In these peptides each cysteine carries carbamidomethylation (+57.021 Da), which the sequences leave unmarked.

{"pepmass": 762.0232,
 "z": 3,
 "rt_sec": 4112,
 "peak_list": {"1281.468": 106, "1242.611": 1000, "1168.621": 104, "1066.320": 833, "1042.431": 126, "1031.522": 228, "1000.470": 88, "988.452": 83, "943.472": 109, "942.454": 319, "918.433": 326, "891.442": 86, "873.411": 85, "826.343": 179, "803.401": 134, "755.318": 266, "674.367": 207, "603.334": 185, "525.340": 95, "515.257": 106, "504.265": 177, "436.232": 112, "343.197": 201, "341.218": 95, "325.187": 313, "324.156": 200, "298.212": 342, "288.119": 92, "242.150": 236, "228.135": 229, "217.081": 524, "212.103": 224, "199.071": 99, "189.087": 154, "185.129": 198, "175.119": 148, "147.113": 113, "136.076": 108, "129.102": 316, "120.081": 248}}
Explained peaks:
m/z 147.113: y1 +K
m/z 504.265: y4 +DEL
m/z 603.334: y5 +V
m/z 674.367: y6 +A
m/z 803.401: y7 +E
m/z 918.433: y8 +D
m/z 1031.522: y9 +L
m/z 1242.611: y11 +PN
m/z 217.081: b2 +SE
m/z 288.119: b3 +A
m/z 826.343: b8
m/z 1042.431: b10 +SE
m/z 129.102: y1-H2O
m/z 199.071: b2-H2O
m/z 189.087: a2
m/z 212.103: internal PN
m/z 228.135: internal NL
m/z 324.156: internal PPE
m/z 325.187: internal PNL
Sequences that fit: {"SEAPPESQSEPNLDEAVDELK": 0.99}
Elemental formula: C95H150N24O41
Theoretical neutral mass: 2283.0390 Da
Precursor mass error: +3.8 ppm
Bond coverage: 11 of 20
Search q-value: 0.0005
Species: Drosophila melanogaster
Neutral mass: 2283.048 Da
Order not fixed by the main ion series: S1-E2, P4-Q8, S9-E10, P11-N12, D18-L20

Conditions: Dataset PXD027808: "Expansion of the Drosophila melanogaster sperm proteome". The biological source of the sample is Drosophila melanogaster. Recorded for this sample: strain: w1118; material: sperm from seminal vesicles; time: 7 days old; medium: cornmeal medium. Proteolytic enzyme: trypsin. The instrument used was Q Exactive.